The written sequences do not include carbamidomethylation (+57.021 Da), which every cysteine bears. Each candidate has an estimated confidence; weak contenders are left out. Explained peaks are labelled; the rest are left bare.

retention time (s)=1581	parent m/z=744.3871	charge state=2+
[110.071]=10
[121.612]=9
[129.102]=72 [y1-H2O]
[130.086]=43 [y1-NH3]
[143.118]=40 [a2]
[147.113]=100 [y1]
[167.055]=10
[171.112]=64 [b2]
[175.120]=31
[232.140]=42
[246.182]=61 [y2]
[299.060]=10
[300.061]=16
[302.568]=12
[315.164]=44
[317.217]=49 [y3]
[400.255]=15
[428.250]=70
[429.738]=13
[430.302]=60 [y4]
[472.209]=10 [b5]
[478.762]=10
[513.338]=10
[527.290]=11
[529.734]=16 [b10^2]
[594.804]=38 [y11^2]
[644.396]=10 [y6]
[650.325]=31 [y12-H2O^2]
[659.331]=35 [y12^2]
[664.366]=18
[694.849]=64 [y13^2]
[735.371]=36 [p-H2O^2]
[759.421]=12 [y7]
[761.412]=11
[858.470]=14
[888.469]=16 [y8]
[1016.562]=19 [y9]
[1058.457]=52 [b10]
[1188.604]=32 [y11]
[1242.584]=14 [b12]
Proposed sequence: VAEGDKEDVDLAVK, probability 90%
Formula: C63H106N16O25
Intensity explained: 71%
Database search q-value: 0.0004
Residues whose order the peaks leave open: G4-D5, V9-D10

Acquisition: Protein digestion was performed with trypsin. What were the spectra measured on? Q Exactive HF.